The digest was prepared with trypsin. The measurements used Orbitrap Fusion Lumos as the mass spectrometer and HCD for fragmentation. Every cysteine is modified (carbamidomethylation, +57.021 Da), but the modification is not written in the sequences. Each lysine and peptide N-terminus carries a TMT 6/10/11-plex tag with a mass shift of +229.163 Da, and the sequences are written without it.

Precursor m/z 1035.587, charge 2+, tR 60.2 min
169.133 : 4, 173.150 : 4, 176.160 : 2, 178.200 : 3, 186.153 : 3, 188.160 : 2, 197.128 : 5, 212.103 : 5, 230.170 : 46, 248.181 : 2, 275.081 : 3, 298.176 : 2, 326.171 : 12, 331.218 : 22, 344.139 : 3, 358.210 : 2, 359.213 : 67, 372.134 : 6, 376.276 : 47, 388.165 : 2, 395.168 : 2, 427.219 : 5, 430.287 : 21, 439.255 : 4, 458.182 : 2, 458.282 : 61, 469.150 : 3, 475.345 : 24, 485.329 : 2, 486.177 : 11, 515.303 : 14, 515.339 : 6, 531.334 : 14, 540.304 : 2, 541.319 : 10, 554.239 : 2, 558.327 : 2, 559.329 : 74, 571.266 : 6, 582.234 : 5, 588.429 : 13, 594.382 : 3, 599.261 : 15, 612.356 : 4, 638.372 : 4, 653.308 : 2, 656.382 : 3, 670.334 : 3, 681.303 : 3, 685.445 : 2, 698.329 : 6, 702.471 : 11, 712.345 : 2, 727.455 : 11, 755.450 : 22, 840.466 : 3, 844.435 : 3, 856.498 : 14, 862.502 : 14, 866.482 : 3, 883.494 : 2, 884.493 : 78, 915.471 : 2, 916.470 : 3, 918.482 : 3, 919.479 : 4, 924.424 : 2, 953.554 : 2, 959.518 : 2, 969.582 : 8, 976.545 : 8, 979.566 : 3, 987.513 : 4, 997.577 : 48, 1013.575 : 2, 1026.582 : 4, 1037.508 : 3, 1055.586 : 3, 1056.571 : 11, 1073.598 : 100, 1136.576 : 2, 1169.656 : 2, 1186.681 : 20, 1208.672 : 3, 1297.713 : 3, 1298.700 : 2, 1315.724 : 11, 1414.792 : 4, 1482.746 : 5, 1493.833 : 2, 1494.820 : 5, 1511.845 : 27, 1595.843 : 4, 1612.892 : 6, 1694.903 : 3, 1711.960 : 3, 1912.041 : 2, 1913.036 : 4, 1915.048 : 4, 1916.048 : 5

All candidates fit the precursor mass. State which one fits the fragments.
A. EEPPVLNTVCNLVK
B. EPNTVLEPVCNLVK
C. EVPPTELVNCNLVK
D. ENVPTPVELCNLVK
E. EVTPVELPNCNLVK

Choose E, EVTPVELPNCNLVK. b and y ion matches: 12 for A, 13 for B, 15 for C, 12 for D and 24 for E.

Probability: 0.99
Peak assignments: 376.276 [y1], 475.345 [y2], 588.429 [y3], 702.471 [y4], 862.502 [y5], 976.545 [y6], 1073.598 [y7], 1186.681 [y8], 1315.724 [y9], 1414.792 [y10], 1511.845 [y11], 1612.892 [y12], 1711.960 [y13], 359.213 [b1], 458.282 [b2], 559.329 [b3], 656.382 [b4], 755.450 [b5], 884.493 [b6], 997.577 [b7], 1208.672 [b9], 1482.746 [b11], 1595.843 [b12], 1694.903 [b13], 685.445 [y4-NH3], 959.518 [y6-NH3], 1056.571 [y7-NH3], 1169.656 [y8-NH3], 1297.713 [y9-H2O], 1298.700 [y9-NH3], 1493.833 [y11-H2O], 1494.820 [y11-NH3], 541.319 [b3-H2O], 638.372 [b4-H2O], 866.482 [b6-H2O], 979.566 [b7-H2O], 331.218 [a1], 430.287 [a2], 531.334 [a3], 727.455 [a5], 856.498 [a6], 969.582 [a7], 1026.582 [precursor-H2O²⁺], 169.133 [PV-CO internal], 197.128 [PV internal], 212.103 [PN internal], 275.081 [NC internal], 298.176 [VTP internal], 326.171 [PVE internal], 372.134 [PNC internal], 388.165 [CNL internal], 427.219 [TPVE internal], 439.255 [PVEL internal], 486.177 [PNCN internal], 599.261 [PNCNL internal], 698.329 [PNCNLV internal], 230.170 [tag ion]